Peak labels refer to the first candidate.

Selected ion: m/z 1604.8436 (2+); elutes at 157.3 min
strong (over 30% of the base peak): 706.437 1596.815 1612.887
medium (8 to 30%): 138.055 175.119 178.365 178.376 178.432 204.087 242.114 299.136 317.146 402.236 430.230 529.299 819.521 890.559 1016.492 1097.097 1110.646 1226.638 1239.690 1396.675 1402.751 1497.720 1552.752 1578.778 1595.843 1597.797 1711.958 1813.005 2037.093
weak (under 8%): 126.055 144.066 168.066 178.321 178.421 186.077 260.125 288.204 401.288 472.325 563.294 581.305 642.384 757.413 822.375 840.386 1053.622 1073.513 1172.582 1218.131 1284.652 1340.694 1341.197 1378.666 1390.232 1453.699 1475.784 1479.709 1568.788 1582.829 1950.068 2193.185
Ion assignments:
175.119: y1
288.204: y2
401.288: y3
472.325: y4
706.437: y6
819.521: y7
890.559: y8
1053.622: y9
1110.646: y10
1239.690: y11
1402.751: y12
1612.887: y14
1711.958: y15
1813.005: y16
1950.068: y17
2037.093: y18
2193.185: y20
1097.097: y20 2+
1226.638: y23 2+
1340.694: y25 2+
1390.232: y26 2+
260.125: b2
317.146: b3
430.230: b4
529.299: b5
642.384: b6
757.413: b7
1016.492: b10
1073.513: b11
1172.582: b12
1396.675: b14
1497.720: b15
1218.131: y23-NH3 2+
242.114: b2-H2O
299.136: b3-H2O
1378.666: b14-H2O
1479.709: b15-H2O
1578.778: b16-H2O
402.236: a4
1595.843: precursor-H2O 2+
1341.197: y25 2+ iso1
Possible identities:
* [Carbamidomethyl]-TTGIVLDSGDGVSHTVPIYEGYALPHAILR	70%
* other	30%

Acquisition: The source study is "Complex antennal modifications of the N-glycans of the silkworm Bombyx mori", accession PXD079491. Sample source (organism): Bombyx mori. Recorded for this sample: extract: HILIC glycopeptide enrichment, trypsin in-solution digest. Proteins were proteolysed with trypsin. Peptides were fragmented with HCD and the spectra were recorded on Q Exactive HF.